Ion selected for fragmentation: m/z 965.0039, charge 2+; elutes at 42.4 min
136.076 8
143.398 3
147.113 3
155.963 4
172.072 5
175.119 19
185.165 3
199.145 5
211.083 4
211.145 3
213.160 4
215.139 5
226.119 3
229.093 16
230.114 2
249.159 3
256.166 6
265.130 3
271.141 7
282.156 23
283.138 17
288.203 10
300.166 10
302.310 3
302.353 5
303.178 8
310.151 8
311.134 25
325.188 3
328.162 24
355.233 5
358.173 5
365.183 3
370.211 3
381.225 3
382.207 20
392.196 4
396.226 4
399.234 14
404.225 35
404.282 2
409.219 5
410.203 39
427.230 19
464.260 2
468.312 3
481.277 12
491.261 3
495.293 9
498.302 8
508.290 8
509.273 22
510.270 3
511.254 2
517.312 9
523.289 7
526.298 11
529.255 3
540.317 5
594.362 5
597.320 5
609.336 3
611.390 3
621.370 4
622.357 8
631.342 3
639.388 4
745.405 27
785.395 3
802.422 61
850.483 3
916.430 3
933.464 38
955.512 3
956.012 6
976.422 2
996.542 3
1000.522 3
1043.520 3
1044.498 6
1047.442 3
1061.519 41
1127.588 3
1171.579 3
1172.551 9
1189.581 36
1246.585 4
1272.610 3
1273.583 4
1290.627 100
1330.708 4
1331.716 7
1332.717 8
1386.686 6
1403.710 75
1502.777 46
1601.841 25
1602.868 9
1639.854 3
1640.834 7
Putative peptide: GNGVVVITQQMGPMITQR
ID confidence: high, 99%
Chemical formula: C81H141N25O25S2
Monoisotopic mass: 1927.9972 Da
Error: -2.0 ppm
Precursor neutral mass: 1927.993 Da
Order not shown by the fragments: G1-N2, P13-M14
Peak labels: y11 1290.627, y12 1403.710, y7 802.422, y13 1502.777, y9 1061.519, b5-17 410.203, y8 933.464, y10 1189.581, y3 404.225, y6 745.405, b4-17 311.134, y14 1601.841, b4 328.162, b6-17 509.273, b5 427.230, y1 175.119, b3 229.093, a5 399.234, b6 526.298, a4 300.166, y4 517.312, y10-17 1172.551, y2 303.178, b4-18 310.151, b7-17 622.357, a6 498.302, b6-18 508.290, internal-NGV 271.141, internal-GVV 256.166, y9-17 1044.498, y12-17 1386.686, parent-18^2 956.012, internal-GVVV 355.233, internal-IT 215.139, b2 172.072, b5-18 409.219, internal-VV 199.145, internal-TQQ 358.173, b3-18 211.083, b7 639.388, b7-18 621.370, internal-VI 213.160, internal-NGVV 370.211, b10 996.542, a7 611.390, y9-18 1043.520, y11-18 1272.610, y7-17 785.395, b11 1127.588, y10-18 1171.579, internal-VI-28 185.165, y8-17 916.430, b9-18 850.483, internal-TQ 230.114

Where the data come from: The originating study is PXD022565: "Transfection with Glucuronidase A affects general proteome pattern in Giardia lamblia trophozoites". Sampled organism(s): Giardia duodenalis assemblage B. Sample conditions: strain: WBC6; material: trophozoites; genotype: wild type (untransfected); medium: modified TYI-S-33. Protein digestion was performed with trypsin. Mass spectrometer Q Exactive HF, fragmentation HCD.